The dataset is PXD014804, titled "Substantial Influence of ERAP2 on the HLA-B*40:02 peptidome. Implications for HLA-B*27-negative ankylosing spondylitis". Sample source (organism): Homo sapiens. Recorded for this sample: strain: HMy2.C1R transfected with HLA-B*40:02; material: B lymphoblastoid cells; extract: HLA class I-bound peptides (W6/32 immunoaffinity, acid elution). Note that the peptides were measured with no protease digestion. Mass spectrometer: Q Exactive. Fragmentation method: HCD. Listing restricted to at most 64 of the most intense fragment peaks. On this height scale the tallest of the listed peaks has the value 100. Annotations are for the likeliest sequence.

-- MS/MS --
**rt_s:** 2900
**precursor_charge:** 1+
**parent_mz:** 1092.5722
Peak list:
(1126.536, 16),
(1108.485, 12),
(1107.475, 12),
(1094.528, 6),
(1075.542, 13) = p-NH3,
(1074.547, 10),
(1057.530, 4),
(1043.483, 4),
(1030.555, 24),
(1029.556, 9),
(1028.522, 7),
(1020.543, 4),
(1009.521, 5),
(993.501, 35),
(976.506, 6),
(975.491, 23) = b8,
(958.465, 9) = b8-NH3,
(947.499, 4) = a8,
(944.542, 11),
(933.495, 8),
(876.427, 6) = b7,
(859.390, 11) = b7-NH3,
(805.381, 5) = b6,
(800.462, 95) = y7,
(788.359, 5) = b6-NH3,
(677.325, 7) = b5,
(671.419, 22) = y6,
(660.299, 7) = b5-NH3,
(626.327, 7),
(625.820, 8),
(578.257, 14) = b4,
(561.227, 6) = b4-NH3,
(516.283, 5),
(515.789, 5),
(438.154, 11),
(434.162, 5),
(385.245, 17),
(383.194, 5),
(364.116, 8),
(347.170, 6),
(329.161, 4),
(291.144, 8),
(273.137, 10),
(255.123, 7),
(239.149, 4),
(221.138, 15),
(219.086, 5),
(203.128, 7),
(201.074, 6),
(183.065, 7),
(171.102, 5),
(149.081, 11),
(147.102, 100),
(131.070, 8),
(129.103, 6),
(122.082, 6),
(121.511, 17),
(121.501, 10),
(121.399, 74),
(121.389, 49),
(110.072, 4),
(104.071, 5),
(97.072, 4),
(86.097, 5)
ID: YEERVQAVV
P(correct): 0.99
Also possible: nothing close
Elemental formula: C48H77N13O16
Share of listed intensity explained: 27%
Backbone bonds with an ion: 7 of 8
From protein: Spectrin beta chain, non-erythrocytic 1 (SPTBN1, Q01082)
Protein positions: 474-482
Organism: Homo sapiens
Order not shown by the fragments: Y1-E2